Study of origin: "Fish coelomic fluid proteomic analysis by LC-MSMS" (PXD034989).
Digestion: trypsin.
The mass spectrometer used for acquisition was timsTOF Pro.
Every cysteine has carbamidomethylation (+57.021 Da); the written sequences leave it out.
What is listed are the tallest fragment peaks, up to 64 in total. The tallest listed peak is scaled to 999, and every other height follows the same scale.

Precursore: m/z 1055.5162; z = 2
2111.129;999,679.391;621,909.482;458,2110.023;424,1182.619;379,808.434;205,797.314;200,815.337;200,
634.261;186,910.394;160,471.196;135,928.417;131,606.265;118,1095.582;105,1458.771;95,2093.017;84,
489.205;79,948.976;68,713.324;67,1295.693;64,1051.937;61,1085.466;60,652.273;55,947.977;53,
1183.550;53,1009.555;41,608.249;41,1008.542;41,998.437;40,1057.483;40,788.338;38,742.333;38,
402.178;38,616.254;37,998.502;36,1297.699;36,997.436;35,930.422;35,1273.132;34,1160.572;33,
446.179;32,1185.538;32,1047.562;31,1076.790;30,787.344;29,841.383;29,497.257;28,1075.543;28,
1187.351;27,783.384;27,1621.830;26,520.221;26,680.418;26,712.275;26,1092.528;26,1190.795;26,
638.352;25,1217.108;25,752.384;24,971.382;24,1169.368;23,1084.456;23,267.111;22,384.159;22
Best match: NTWSYYISSVTEPFLFR (0.99)
PTMs: none; Calculated mass: 2109.0207 Da; Precursor error: -1.4 ppm; Share of listed intensity explained: 64%; Bonds covered: 12 of 16; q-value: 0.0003; From protein: Apolipoprotein M (LOC113120064, A0A6P6RJ17); Neutral mass: 2109.018 Da
Peak labels:
m/z 384.159: b3-18
m/z 402.178: b3
m/z 471.196: b4-18
m/z 489.205: b4
m/z 634.261: b5-18
m/z 652.273: b5
m/z 679.391: y5
m/z 787.344: a6
m/z 797.314: b6-18
m/z 808.434: y6
m/z 815.337: b6
m/z 909.482: y7
m/z 910.394: b7-18
m/z 928.417: b7
m/z 947.977: y15^2+
m/z 997.436: b8-18
m/z 998.437: b8-17
m/z 998.502: y16^2+
m/z 1008.542: y8
m/z 1009.555: y8 isotope
m/z 1084.456: b9-18
m/z 1085.466: b9-17
m/z 1095.582: y9
m/z 1182.619: y10
m/z 1183.550: b10-18
m/z 1295.693: y11
m/z 1458.771: y12
m/z 1621.830: y13
m/z 2110.023: precursor